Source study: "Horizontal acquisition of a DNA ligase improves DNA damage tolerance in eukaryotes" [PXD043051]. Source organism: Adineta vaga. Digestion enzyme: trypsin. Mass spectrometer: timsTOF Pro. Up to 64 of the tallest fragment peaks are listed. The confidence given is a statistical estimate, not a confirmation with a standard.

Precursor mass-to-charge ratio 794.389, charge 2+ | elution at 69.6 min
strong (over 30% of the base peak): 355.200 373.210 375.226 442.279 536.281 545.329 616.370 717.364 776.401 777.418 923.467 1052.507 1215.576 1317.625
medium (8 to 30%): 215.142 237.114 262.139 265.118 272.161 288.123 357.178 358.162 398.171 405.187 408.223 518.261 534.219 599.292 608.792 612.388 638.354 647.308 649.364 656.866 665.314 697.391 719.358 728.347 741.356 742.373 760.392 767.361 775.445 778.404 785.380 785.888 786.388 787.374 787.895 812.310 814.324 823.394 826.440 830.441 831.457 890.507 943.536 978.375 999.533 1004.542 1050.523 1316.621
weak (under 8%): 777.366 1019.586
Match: SAITYEFC(cam)AGIIDK (prob. 99%)
Elemental formula: C71H110N16O23S | Monoisotopic mass: 1586.7650 Da | Explained intensity: 54% | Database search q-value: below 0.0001
Fragment assignments:
  262.139 y2+
  375.226 y3+
  545.329 y5+
  616.370 y6+
  776.401 y7+
  923.467 y8+
  1052.507 y9+
  1215.576 y10+
  1316.621 y11+
  272.161 b3+
  373.210 b4+
  536.281 b5+
  665.314 b6+
  599.292 y10-H2O++
  742.373 y13-NH3++
  355.200 b4-H2O+
  518.261 b5-H2O+
  647.308 b6-H2O+
  785.380 p-H2O++
  785.888 p-NH3++
  265.118 internal TY
  786.388 p-NH3++ iso1
  1317.625 y11+ iso1